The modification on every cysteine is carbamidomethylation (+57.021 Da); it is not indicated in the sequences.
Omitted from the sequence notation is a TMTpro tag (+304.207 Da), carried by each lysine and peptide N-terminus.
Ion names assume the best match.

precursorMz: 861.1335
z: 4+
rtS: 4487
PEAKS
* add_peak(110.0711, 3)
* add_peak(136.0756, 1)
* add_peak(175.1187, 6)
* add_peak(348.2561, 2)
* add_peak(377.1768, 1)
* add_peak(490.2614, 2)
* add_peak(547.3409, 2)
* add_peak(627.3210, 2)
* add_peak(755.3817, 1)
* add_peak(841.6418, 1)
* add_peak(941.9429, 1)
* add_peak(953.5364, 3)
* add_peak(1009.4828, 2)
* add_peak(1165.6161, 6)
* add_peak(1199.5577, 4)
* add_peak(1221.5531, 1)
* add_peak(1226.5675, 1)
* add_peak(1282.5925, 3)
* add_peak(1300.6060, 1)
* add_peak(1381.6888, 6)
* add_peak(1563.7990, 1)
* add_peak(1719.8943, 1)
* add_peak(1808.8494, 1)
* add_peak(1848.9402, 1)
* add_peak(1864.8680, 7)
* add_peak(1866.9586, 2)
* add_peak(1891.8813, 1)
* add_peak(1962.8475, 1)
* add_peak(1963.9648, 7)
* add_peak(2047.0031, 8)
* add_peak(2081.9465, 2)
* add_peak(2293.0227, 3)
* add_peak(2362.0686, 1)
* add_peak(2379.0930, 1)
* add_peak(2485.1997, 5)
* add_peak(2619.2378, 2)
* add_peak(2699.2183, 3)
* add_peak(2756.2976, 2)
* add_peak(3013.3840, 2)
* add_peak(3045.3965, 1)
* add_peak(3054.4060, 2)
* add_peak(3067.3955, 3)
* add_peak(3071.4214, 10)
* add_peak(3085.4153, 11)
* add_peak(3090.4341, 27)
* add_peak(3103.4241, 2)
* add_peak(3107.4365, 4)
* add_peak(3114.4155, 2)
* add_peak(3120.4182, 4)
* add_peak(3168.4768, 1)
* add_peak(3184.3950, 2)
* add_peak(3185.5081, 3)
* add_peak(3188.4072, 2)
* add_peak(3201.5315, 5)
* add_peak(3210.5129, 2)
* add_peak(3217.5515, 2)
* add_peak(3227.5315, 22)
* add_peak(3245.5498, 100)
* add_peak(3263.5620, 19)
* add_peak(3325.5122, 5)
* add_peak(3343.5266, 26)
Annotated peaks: 175.1187 -> y1 +R, 377.1768 -> y3 +SD, 490.2614 -> y4 +I, 627.3210 -> y5 +H, 755.3817 -> y6 +Q, 1199.5577 -> y10, 547.3409 -> b2 +LE, 953.5364 -> b5 +SYR, 1165.6161 -> b7 +PD, 1381.6888 -> b9 +TD, 1282.5925 -> y11-H3PO4, 1962.8475 -> y16-H3PO4, 1563.7990 -> b11-H3PO4, 1719.8943 -> b12-H3PO4, 1848.9402 -> b13-H3PO4, 1963.9648 -> b14-H3PO4, 3054.4060 -> b23-H3PO4, 110.0711 -> H immonium, 136.0756 -> Y immonium
Candidate: LESYRPDTDLS(ph)REDT(ph)GCNLQHISDR (high)
Mods: phosphorylation on S11 and phosphorylation on T15
Elemental formula: C129[13C]7H220N40[15N]2O56P2S
Calculated mass: 3440.5030 Da
Error: +0.6 ppm
Intensity explained: 15%
Bonds covered: 10 of 24
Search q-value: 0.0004
Protein match: Cyclin Y (Ccny, A0A8I5ZU57)
Residues: 23-47
Protein's organism: Rattus norvegicus
Residues whose order the peaks leave open: L1-E2, S3-R5, P6-D7, T8-D9, L10-T15, G16-L19, S23-D24

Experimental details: Sample: Rattus norvegicus. Sample conditions: material: hippocampus; time: aged (70 weeks old at start); extract: phosphopeptide enrichment; tmt mix: ethanol gavage and water gavage rats; fraction: 4. Proteolysis was carried out with trypsin. The mass spectrometer was Q Exactive HF.